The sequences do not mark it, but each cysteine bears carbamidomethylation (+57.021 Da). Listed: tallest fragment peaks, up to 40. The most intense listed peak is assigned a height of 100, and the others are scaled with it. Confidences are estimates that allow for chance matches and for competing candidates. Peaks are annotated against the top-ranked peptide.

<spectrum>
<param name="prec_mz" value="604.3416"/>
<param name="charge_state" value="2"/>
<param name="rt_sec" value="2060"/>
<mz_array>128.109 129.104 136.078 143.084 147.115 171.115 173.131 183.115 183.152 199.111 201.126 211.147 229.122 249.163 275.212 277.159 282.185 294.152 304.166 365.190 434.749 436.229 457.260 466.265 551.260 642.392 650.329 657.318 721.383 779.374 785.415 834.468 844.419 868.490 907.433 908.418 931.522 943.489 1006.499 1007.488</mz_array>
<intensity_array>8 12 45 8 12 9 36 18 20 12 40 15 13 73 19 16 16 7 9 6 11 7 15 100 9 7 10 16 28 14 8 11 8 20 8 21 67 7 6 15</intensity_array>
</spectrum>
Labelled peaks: {"147.115": "y1", "275.212": "y2", "721.383": "y6", "834.468": "y7", "931.522": "y8", "466.265": "y8++", "277.159": "b2", "129.104": "y1-H2O", "457.260": "y8-H2O++", "249.163": "a2", "183.152": "internal LP-CO", "211.147": "internal LP", "657.318": "internal PLTETD", "136.078": "imm(Y)"}
Assignment: YLPLTETDKK
Confidence in the match: near certain
Mods: none
Calculated monoisotopic mass: 1206.6496 Da
Error: +15.8 ppm
Backbone bonds with an ion: 5 of 9
From protein: Probable glycine dehydrogenase (decarboxylating) subunit 1 (gcvPA, A0A1D2LBI4)
Residues: 6-15
Neutral mass: 1206.669 Da

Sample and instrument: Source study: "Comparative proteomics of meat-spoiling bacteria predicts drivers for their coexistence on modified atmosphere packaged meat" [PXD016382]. Sample conditions: material: bacterial cells; medium: meat simulation medium; time: exponential growth phase. Proteins were digested with trypsin. Instrument = Q Exactive HF-X; fragmentation = HCD.